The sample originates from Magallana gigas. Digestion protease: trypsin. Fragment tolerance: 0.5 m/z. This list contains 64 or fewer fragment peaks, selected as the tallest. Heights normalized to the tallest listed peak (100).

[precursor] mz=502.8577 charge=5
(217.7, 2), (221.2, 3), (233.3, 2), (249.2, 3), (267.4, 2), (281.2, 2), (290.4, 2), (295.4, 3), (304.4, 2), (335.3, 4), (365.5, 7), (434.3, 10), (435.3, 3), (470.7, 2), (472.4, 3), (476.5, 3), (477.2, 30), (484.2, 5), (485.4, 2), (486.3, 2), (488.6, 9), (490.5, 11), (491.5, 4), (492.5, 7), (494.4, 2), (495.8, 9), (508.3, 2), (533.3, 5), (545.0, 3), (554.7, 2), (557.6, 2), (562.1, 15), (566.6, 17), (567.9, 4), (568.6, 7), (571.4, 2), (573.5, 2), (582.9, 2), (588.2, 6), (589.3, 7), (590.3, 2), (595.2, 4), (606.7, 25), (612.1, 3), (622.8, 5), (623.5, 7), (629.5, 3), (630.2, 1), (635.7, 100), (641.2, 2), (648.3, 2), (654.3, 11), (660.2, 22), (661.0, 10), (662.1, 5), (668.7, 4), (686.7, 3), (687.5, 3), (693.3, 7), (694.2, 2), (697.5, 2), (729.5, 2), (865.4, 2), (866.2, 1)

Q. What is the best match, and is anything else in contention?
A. TFTGTVSDYIVHHSHVPVVVC(cam)R
Est. probability: 99%

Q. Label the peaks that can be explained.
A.
335.3,y2
434.3,y3
533.3,y4
729.5,y6
606.7,y15³⁺
635.7,y16³⁺
249.2,b2
660.2,b18³⁺
589.3,b6-H2O
221.2,a2
562.1,y14-H2O³⁺ or b15³⁺
435.3,y3+i
590.3,b6-H2O+i

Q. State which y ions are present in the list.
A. y2, y3, y4, y6, y15 and y16.

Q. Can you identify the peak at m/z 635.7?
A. For m/z 635.7, the assignment is y16³⁺: the last 16 residues (SDYIVHHSHVPVVVCR), charge 3+.